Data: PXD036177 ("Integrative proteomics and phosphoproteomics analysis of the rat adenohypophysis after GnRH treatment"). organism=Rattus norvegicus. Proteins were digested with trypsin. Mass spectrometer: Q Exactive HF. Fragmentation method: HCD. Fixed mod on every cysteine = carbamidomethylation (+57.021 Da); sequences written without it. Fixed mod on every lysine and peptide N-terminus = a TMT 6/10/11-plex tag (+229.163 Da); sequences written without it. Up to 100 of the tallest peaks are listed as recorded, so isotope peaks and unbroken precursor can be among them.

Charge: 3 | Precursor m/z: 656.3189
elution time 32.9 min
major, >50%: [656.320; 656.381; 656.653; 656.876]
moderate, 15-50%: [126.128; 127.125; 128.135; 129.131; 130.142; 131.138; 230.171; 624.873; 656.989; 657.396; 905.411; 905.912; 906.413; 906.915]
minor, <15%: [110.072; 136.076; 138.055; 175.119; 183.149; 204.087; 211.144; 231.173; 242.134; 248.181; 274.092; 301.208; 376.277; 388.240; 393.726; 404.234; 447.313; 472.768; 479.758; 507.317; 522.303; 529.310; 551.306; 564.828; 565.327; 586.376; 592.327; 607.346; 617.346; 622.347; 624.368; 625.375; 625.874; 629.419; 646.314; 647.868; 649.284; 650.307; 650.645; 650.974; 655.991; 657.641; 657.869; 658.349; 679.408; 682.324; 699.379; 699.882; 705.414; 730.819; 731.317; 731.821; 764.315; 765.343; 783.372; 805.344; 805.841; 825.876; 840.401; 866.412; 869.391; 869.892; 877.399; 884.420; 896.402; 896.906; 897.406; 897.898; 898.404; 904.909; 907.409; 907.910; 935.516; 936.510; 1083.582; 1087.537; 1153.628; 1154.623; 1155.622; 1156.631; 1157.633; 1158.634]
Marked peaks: none
Sequence: not identified